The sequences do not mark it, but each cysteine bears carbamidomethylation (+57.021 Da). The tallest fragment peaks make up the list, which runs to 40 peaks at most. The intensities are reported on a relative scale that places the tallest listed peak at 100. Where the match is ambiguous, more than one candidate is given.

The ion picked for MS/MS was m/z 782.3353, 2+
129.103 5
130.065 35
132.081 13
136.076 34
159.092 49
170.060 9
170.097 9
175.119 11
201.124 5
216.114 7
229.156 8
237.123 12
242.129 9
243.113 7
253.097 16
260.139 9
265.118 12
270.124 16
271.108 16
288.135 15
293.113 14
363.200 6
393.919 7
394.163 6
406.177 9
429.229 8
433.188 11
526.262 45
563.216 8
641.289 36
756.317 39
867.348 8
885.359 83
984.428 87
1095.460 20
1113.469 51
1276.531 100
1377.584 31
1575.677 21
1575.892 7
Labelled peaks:
| m/z | ion |
|---|---|
| 175.119 | y1 |
| 363.200 | y3 |
| 526.262 | y4 |
| 641.289 | y5 |
| 756.317 | y6 |
| 885.359 | y7 |
| 984.428 | y8 |
| 1113.469 | y9 |
| 1276.531 | y10 |
| 1377.584 | y11 |
| 288.135 | b2 |
| 867.348 | y7-H2O |
| 1095.460 | y9-H2O |
| 270.124 | b2-H2O |
| 433.188 | b3-H2O |
| 260.139 | a2 |
| 237.123 | internal TY-CO |
| 265.118 | internal TY |
| 293.113 | internal YE |
| 394.163 | internal TYE |
| 136.076 | imm(Y) |
| 159.092 | imm(W) |
Top candidate: WTYEVEDDYTSR - 0.99
Molecular formula: C69H94N16O26
Theoretical neutral mass: 1562.6525 Da
Mass error: +2.3 ppm
Intensity explained: 78%
Cleavages seen: 10 of 11
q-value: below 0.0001
Protein match: Ig-like domain-containing protein (A0A5K4FAN4)
Observed mass: 1562.656 Da

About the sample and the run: The sample material stems from Schistosoma mansoni. The protein sample was treated with trypsin for digestion.